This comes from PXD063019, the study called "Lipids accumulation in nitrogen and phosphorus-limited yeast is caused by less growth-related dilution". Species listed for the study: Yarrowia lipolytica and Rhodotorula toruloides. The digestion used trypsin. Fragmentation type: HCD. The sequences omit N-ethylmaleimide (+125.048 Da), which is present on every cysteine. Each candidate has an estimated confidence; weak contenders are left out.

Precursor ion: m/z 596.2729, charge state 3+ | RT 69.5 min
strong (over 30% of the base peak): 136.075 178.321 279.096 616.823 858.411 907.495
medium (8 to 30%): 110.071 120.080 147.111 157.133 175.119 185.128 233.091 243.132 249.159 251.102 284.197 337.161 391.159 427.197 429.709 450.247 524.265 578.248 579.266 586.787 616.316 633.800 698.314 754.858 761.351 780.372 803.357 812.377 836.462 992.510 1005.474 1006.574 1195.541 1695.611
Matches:
* YDLEAW[+3.9949]FPHQGEYK (0.90)
Chemical formula: C84H111N19O25; Monoisotopic mass: 1785.7999 Da; Precursor error: -1.7 ppm; Intensity explained: 58%; Measured neutral mass: 1785.797 Da; Stretches of unproven order: H9-Y13
Ion assignments: y1 = 147.11 | y6 = 761.35 | y7 = 858.41 | y7^2 = 429.71 | y8 = 1005.47 | y9 = 1195.54 | y10^2 = 633.80 | y11^2 = 698.31 | y12^2 = 754.86 | y13^2 = 812.38 | b2 = 279.10 | y13-H2O^2 = 803.36 | a2 = 251.10 | internal-LE = 243.13 | internal-EAW[+3.9949] = 391.16 | H immonium = 110.07 | F immonium = 120.08 | Y immonium = 136.08